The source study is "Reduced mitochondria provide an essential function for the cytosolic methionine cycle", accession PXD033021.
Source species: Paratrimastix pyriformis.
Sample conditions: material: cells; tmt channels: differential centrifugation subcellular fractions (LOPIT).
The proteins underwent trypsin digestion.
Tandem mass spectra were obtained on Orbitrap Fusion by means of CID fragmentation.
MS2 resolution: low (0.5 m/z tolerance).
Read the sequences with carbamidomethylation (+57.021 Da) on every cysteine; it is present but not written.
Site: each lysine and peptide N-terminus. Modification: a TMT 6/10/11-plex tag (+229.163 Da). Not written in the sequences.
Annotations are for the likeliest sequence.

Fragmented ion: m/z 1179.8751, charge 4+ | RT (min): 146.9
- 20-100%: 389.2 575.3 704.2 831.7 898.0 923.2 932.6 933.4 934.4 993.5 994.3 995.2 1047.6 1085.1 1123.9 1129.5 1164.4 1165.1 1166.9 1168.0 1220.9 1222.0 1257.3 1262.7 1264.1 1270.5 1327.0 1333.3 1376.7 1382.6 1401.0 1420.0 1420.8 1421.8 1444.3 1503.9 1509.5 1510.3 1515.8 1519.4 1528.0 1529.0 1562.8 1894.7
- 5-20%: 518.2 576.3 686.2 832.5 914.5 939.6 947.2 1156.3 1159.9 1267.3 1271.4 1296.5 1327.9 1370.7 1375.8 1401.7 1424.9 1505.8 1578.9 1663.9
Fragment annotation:
y3	389.2
y4	518.2
y5	575.3
y7	831.7
y8	932.6
y13	1505.8
y14	1562.8
y15	1663.9
b7	939.6
b14++	993.5
y8-H2O	914.5
b11-H2O	1376.7
y5 isotope	576.3
Plausible peptides:
- APILITTPMVQSM(+15.99)KPGSVIVDLASETGGN(+0.98)CQLTQQGETIR | 35%
- APILITTPMVQ(+0.98)SM(+15.99)KPGSVIVDLASETGGNCQLTQQGETIR | 15%
- APILITTPMVQSM(+15.99)KPGSVIVDLASETGGNCQLTQQ(+0.98)GETIR | 10%
- APILITTPM(+15.99)VQ(+0.98)SMKPGSVIVDLASETGGNCQLTQQGETIR | 10%
The fragments leave the site open.
Measured neutral mass: 4715.471 Da